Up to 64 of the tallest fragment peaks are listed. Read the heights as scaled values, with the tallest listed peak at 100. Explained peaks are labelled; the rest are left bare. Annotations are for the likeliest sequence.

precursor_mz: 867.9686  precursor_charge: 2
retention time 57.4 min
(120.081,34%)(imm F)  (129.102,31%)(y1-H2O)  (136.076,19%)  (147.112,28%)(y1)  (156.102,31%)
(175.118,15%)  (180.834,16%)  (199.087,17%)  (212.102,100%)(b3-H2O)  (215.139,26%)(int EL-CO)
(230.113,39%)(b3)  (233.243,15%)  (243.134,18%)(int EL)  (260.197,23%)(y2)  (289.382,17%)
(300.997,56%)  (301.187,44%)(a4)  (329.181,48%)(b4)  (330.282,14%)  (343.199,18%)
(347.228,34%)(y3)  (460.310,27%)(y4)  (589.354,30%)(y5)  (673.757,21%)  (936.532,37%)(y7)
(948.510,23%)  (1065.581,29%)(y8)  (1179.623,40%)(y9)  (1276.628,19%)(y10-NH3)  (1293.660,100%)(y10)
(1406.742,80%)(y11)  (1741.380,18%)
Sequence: GTAVLNNEFK(+72.02)ELSLK [90%]
PTMs: lactylation on K10
Precursor error: +1.5 ppm
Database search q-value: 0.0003
Protein match: thioredoxin-dependent peroxiredoxin (LOC113210309, A0A9C6U816)
Neutral mass: 1733.923 Da
Order not shown by the fragments: G1-A3, F9-K10

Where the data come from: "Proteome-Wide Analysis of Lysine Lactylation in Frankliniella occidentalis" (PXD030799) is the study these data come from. The sample is from Frankliniella sp. BIOUG14947-G11. The protease here was trypsin. Data were collected with HCD fragmentation on Q Exactive HF.